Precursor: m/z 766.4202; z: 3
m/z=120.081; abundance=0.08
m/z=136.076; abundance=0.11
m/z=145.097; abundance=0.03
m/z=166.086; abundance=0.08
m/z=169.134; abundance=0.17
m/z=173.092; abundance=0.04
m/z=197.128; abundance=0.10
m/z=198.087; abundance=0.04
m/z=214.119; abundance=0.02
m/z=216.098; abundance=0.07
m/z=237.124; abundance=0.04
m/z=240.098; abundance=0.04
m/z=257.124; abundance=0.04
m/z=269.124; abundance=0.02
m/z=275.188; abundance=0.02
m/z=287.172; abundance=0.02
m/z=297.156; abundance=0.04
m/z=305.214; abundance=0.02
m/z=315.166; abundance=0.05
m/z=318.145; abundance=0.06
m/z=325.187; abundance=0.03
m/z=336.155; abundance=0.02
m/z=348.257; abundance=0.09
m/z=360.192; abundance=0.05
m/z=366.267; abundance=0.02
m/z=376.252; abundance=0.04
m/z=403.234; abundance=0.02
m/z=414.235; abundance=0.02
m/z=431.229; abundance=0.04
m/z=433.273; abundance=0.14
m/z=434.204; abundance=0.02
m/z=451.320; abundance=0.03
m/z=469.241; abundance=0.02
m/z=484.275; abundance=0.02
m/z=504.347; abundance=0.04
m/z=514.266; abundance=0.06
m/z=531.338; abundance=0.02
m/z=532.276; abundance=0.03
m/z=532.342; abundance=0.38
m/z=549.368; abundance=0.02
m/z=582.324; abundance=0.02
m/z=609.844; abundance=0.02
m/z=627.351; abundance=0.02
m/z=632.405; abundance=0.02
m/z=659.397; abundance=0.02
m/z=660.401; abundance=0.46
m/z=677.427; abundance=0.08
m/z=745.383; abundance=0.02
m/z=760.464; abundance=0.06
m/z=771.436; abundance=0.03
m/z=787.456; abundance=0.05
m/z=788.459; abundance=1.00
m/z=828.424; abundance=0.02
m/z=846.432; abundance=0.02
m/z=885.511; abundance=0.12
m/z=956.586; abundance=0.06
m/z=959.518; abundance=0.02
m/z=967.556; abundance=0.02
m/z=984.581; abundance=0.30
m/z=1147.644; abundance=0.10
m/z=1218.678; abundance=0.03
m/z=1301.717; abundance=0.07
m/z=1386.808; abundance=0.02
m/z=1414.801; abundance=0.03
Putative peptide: [+304.2071]-AGVQQPVYATIGSGIVNTAF 99%
Calculated mass: 2296.2388 Da
Mass error: -0.0 ppm
Intensity explained: 87%
Bond coverage: 11 of 19
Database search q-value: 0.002
Protein: Solute carrier family 2, facilitated glucose transporter member 1 (Slc2a1, P11167)
Residues: 301-320
Species: Rattus norvegicus
Precursor neutral mass: 2296.239 Da
Residues the ladder does not order: T10-T18
Ion assignments:
- b5, 788.459
- b4, 660.401
- b3, 532.342
- b7, 984.581
- internal-PV-CO, 169.134
- b2, 433.273
- b6, 885.511
- Y immonium, 136.076
- b8, 1147.644
- internal-PV, 197.128
- a1, 348.257
- y1, 166.086
- F immonium, 120.081
- b10-H2O, 1301.717
- internal-NT, 216.098
- a7, 956.586
- internal-YAT-H2O, 318.145
- a5, 760.464
- internal-PVY, 360.192
- internal-VNT, 315.166
- b1, 376.252
- internal-NT-H2O, 198.087
- internal-VNT-H2O, 297.156
- y2, 237.124
- a3, 504.347
- internal-QQ, 257.124
- internal-PVYA, 431.229
- internal-AT, 173.092
- b11-H2O, 1414.801
- internal-AT-CO, 145.097
- b5-NH3, 771.436
- b9, 1218.678
- internal-PVYAT, 532.276
- internal-QPV, 325.187
- internal-VN, 214.119
- b7-NH3, 967.556
- internal-YAT, 336.155
- a4, 632.405
- y4-H2O, 434.204
- cleaved tag, 305.214

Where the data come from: The sample is from Rattus norvegicus. Conditions of this sample: material: hippocampus; time: aged (70 weeks old at start); tmt mix: ethanol gavage and water gavage rats; fraction: 7. The peptides result from digestion with trypsin. Run on Q Exactive HF.